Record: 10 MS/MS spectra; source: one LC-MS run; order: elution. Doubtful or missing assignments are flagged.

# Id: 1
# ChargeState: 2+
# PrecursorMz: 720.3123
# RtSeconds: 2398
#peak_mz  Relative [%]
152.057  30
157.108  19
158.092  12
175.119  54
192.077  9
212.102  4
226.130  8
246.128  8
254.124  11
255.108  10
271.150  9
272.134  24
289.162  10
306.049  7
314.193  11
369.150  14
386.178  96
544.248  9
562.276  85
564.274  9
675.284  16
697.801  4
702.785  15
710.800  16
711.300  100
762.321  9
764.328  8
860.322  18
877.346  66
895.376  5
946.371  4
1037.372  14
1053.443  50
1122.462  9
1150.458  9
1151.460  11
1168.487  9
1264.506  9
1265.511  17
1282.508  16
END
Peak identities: nothing assigned
Possible identities: unassigned

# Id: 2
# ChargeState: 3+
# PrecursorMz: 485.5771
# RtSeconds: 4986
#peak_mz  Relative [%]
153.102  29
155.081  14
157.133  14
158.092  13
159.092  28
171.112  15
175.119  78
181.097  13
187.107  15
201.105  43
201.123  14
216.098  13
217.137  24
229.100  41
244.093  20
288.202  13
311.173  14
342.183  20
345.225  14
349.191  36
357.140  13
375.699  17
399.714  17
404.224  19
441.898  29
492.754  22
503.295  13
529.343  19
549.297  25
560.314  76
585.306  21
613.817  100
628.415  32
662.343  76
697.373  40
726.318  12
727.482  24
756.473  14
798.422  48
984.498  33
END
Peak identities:
- y_1 +R, 175.12
- y_9++, 585.31
- y_10++ +G, 613.82
- y_11++ +P, 662.34
- y_11+++, 441.90
- b_2 +MP, 229.10
- y_1-NH3, 158.09
- a_2, 201.11
- int PGSD, 357.14
Possible identities:
  MPGSDFQFTIRR, probability 0.75
  none of these, probability 0.25

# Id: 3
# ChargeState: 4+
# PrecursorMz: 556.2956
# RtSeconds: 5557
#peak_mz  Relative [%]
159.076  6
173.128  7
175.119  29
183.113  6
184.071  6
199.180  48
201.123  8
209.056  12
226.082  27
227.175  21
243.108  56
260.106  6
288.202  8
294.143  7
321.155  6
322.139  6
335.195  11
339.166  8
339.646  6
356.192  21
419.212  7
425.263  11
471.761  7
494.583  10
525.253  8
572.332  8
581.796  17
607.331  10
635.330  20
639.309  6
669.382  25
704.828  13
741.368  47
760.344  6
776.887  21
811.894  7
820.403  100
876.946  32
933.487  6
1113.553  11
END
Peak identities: nothing assigned
Possible identities: no reliable match
Some peaks fit a peptide that may have been co-isolated: NQILISAPDRPESMPFHIR, charge 4, m/z 556.04; its peaks: y_1 175.12, b_2 243.11, y_2 288.20, b_3 356.19, y_3 425.26, y_4 572.33, y_5 669.38, y_9 1113.55

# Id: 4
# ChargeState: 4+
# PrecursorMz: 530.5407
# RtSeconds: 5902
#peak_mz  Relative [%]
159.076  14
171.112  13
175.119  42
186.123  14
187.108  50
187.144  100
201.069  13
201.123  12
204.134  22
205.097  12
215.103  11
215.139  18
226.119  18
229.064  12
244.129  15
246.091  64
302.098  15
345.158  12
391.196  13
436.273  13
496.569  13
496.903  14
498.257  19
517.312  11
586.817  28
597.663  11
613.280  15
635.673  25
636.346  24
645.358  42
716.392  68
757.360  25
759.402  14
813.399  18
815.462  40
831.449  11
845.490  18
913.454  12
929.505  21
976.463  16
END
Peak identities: nothing assigned
Possible identities: none found
Some peaks fit a peptide that may have been co-isolated: MNVADLLER, charge 2, m/z 530.78; its peaks: y_1 175.12, b_2 246.09, b_3 345.16, y_5 645.36, y_6 716.39, y_7 815.46, y_8 929.51

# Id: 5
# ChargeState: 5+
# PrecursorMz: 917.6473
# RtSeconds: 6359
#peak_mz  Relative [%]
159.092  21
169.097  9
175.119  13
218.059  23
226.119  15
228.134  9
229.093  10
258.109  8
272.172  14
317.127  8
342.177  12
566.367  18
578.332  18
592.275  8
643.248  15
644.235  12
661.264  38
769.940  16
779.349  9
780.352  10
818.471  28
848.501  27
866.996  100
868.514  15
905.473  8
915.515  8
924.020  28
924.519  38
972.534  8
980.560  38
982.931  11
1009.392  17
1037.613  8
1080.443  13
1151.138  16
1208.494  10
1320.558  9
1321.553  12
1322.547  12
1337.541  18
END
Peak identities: nothing assigned
Possible identities: no confident match

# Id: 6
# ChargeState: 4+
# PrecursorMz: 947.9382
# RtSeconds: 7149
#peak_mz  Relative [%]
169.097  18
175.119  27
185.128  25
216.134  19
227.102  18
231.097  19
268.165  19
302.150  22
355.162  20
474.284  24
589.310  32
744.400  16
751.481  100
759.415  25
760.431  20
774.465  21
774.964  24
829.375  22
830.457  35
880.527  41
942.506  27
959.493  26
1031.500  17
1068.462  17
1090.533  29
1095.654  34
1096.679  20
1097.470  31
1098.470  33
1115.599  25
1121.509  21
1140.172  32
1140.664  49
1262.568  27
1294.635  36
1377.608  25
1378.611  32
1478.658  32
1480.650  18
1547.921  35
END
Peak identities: nothing assigned
Possible identities: unidentified
Some peaks fit a peptide that may have been co-isolated: ATFENPGDHVLLPEIISKEPLGPLVR, charge 3, m/z 947.85; its peaks: y_1 175.12, y_7 751.48, y_8 880.53, y_10 1095.65, b_12 1294.64, y_14 1547.92

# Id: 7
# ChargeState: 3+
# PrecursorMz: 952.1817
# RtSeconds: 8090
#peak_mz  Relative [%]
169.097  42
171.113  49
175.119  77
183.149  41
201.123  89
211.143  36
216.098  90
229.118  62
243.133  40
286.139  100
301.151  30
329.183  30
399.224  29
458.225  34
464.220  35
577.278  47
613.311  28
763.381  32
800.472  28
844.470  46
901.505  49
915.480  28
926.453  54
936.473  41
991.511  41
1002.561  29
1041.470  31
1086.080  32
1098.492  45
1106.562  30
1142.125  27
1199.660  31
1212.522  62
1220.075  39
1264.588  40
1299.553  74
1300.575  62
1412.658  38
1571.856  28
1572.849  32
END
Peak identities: nothing assigned
Possible identities: none found

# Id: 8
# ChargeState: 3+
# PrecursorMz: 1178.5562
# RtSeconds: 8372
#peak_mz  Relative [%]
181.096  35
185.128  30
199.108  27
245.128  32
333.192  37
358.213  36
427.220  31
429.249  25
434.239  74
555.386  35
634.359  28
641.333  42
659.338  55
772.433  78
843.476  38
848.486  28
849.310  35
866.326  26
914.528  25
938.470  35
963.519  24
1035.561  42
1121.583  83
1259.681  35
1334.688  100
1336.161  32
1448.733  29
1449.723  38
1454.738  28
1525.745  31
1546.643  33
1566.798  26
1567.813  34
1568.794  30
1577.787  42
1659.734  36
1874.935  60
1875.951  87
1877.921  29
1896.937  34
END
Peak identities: nothing assigned
Possible identities: no peptide assigned

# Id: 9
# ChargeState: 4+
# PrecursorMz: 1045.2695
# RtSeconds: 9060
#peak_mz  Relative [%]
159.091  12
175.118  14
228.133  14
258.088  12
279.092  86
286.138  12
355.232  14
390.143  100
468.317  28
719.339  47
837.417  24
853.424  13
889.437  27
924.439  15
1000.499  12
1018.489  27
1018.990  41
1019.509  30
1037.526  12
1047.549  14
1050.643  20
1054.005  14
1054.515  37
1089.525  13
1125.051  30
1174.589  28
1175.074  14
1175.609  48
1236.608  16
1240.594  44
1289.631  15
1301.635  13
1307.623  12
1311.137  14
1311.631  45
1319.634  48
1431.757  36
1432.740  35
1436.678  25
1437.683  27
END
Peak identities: nothing assigned
Possible identities: unknown

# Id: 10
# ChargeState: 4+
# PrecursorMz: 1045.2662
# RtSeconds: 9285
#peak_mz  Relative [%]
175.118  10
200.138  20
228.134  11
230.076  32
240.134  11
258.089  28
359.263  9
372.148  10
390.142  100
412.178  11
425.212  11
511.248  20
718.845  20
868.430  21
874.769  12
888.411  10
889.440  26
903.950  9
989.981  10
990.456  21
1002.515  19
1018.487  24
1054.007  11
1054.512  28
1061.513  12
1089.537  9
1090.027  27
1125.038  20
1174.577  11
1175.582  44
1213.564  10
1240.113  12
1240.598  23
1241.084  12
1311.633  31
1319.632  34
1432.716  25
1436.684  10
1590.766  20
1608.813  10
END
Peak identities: nothing assigned
Possible identities: unidentified

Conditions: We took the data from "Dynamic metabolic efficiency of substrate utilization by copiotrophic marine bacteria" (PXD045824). The study's record names Alteromonas macleodii and Ruegeria pomeroyi DSS-3. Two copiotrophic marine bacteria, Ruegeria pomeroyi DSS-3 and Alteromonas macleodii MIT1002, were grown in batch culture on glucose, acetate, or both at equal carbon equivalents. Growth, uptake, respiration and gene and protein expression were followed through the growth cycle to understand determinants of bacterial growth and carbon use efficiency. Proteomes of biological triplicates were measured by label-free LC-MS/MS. Sample details: strain: DSS-3; material: cells; medium: glucose + acetate. The proteins were cleaved with trypsin. The mass spectrometer was Orbitrap Fusion.